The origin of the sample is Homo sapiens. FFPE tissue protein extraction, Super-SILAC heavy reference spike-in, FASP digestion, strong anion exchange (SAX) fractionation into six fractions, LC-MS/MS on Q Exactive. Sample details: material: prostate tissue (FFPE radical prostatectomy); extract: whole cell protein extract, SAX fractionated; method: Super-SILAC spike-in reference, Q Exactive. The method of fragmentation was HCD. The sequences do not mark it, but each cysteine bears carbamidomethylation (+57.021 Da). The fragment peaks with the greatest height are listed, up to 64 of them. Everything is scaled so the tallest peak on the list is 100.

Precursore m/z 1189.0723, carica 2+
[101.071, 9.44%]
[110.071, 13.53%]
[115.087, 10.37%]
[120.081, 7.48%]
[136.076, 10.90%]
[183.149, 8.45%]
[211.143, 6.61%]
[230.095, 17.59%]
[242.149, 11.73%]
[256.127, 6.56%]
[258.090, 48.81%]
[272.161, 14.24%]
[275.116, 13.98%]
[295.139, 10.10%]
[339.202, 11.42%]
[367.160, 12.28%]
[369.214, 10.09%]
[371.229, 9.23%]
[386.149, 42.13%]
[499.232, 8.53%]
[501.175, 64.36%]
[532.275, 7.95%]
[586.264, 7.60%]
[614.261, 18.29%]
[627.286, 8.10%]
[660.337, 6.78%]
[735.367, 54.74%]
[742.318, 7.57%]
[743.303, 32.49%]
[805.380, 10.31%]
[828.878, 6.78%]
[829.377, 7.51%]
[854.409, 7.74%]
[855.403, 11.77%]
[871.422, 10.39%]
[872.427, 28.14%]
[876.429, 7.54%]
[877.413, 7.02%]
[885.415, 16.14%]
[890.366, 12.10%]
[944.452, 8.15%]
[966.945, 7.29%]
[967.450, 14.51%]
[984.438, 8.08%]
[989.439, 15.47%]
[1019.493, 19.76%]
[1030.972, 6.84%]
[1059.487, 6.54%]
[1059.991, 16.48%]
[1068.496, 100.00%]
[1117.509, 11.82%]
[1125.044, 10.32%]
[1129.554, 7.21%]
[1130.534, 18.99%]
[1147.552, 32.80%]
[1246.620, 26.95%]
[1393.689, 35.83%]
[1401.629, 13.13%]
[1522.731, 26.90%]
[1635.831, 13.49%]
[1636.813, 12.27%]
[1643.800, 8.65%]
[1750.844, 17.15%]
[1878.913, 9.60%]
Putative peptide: AGLPCQDLEFVQFHPTGIYGAG (99%)
Elemental formula: C108H157N27O32S; Monoisotopic mass: 2376.1209 Da; Precursor mass error: +3.9 ppm; From protein: Succinate dehydrogenase [ubiquinone] flavoprotein subunit, mitochondrial (SDHA, P31040); Position in protein: 283-304; Organism: Homo sapiens; Residues the ladder does not order: A1-G2, P15-I18, Y19-G22
Matched peaks:
[101.071, 9.44%] a2+
[110.071, 13.53%] immonium H
[115.087, 10.37%] n/a
[120.081, 7.48%] immonium F
[136.076, 10.90%] immonium Y
[183.149, 8.45%] internal LP-CO
[211.143, 6.61%] internal LP
[230.095, 17.59%] internal PC-CO
[242.149, 11.73%] b3+
[256.127, 6.56%] internal PTG
[258.090, 48.81%] internal PC
[272.161, 14.24%] internal TGI
[275.116, 13.98%] n/a
[295.139, 10.10%] n/a
[339.202, 11.42%] b4+
[367.160, 12.28%] y4+
[369.214, 10.09%] internal PTGI
[371.229, 9.23%] n/a
[386.149, 42.13%] internal PCQ
[499.232, 8.53%] b5+
[501.175, 64.36%] internal PCQD
[532.275, 7.95%] internal PTGIY
[586.264, 7.60%] n/a
[614.261, 18.29%] internal PCQDL
[627.286, 8.10%] b6+
[660.337, 6.78%] n/a
[735.367, 54.74%] y8+
[742.318, 7.57%] b7+
[743.303, 32.49%] internal PCQDLE
[805.380, 10.31%] n/a
[828.878, 6.78%] n/a
[829.377, 7.51%] n/a
[854.409, 7.74%] y9-H2O+
[855.403, 11.77%] b8+
[871.422, 10.39%] n/a
[872.427, 28.14%] y9+
[876.429, 7.54%] n/a
[877.413, 7.02%] n/a
[885.415, 16.14%] n/a
[890.366, 12.10%] n/a
[944.452, 8.15%] n/a
[966.945, 7.29%] n/a
[967.450, 14.51%] n/a
[984.438, 8.08%] b9+
[989.439, 15.47%] n/a
[1019.493, 19.76%] y10+
[1030.972, 6.84%] n/a
[1059.487, 6.54%] y19-H2O++
[1059.991, 16.48%] y19-NH3++
[1068.496, 100.00%] y19++
[1117.509, 11.82%] n/a
[1125.044, 10.32%] y20++
[1129.554, 7.21%] n/a
[1130.534, 18.99%] y11-NH3+
[1147.552, 32.80%] y11+
[1246.620, 26.95%] y12+
[1393.689, 35.83%] y13+
[1401.629, 13.13%] n/a
[1522.731, 26.90%] y14+
[1635.831, 13.49%] n/a
[1636.813, 12.27%] n/a
[1643.800, 8.65%] n/a
[1750.844, 17.15%] y16+
[1878.913, 9.60%] y17+